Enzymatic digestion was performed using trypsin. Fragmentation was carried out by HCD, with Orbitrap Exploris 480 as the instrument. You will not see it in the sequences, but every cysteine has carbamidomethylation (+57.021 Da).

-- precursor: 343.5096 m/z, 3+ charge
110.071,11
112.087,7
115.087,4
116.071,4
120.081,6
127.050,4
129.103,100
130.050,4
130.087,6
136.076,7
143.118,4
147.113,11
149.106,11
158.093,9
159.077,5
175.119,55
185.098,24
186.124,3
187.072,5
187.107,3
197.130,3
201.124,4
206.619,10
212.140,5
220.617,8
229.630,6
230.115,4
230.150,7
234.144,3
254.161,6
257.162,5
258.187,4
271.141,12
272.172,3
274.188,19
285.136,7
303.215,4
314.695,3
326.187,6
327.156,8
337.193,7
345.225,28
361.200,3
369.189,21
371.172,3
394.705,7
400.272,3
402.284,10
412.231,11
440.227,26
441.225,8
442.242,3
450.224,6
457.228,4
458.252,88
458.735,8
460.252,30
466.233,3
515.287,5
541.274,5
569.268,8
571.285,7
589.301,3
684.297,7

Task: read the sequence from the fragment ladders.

The precursor has m/z 343.5096 and charge 3+, which gives a neutral mass of 1027.507 Da.

y ladder (C-terminus first), start = water + proton (19.018):
y1 175.119: +156.101 = R
y2 274.188: +99.069 = V
y3 345.225: +71.037 = A
y4 460.252: +115.027 = D
y5 589.301: +129.049 = E
Gap from the last y ion to MH+: 439.21 = residues not identified by this step

The b ladder begins at 1.007 (a proton) and is read from the N-terminus:
b2 254.161: +253.154 = possibly P + R (order not shown)
b3 369.189: +115.028 = D
b4 440.227: +71.038 = A
b5 569.268: +129.041 = E
b6 684.297: +115.029 = D
Remainder from the last b ion to MH+ minus water: 326.21 = residues not identified by this step

From these steps alone: (253.154 Da)DAEDAVR.

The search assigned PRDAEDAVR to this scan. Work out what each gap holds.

- PR: calculated 253.154, observed 253.154
Its calculated mass is 1027.505 Da, and the precursor gives 1027.507.

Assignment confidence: confident
Annotation: {"y1": 175.119, "y2": 274.188, "y3": 345.225, "y4": 460.252, "y5": 589.301, "y8²⁺": 466.233, "b2": 254.161, "b3": 369.189, "b3²⁺": 185.098, "b4": 440.227, "b4²⁺": 220.617, "b5": 569.268, "b5²⁺": 285.136, "b6": 684.297, "y1-NH3": 158.093, "y2-NH3": 257.162, "y4-H2O": 442.242, "y5-H2O": 571.285, "y8-H2O²⁺": 457.228, "a4": 412.231, "a5": 541.274, "imm R-NH3": 112.087}